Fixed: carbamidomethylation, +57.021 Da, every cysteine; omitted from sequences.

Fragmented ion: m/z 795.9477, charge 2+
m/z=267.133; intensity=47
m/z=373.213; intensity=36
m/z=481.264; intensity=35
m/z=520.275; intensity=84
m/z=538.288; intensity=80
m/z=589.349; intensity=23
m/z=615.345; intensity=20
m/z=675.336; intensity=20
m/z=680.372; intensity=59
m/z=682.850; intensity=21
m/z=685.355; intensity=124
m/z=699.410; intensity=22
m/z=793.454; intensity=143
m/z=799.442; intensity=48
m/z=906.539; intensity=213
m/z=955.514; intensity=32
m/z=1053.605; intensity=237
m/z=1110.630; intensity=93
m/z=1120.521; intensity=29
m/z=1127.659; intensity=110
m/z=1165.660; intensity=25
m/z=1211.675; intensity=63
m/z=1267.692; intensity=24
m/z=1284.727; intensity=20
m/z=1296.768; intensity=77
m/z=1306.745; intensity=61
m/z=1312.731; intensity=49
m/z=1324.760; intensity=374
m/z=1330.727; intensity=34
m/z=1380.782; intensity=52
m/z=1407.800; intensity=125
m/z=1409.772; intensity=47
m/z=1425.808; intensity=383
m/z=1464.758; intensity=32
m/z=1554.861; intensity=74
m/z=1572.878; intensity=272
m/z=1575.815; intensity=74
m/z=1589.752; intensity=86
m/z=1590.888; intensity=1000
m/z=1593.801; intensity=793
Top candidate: KPAPSQALLFGK[hydroxyisobutyryl]TF
Confidence: 90%
Precursor error: -0.6 ppm | Intensity explained: 61% | Backbone bonds with an ion: 7 of 13 | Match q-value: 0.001 | Neutral mass: 1589.881 Da | Termini: one end was not made by the enzyme | Order not fixed by the main ion series: K1-A7
Interpreted peaks: 267.133 (y2); 481.264 (y3); 538.288 (y4); 685.355 (y5); 680.372 (b7); 793.454 (b8); 906.539 (b9); 1053.605 (b10); 1110.630 (b11); 1324.760 (b12); 1425.808 (b13); 520.275 (y4-H2O); 1306.745 (b12-H2O); 1407.800 (b13-H2O); 1296.768 (a12); 1590.888 (parent)

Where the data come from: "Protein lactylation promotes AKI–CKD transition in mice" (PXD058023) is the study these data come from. Taxon: Mus musculus. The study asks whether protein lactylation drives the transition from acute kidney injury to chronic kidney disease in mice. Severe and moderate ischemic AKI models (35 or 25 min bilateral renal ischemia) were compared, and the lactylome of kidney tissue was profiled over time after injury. Sample details: material: kidney. Protease: trypsin. MS used: timsTOF Pro. Fragment peaks have been charge-reduced to 1+ wherever their charge could be determined.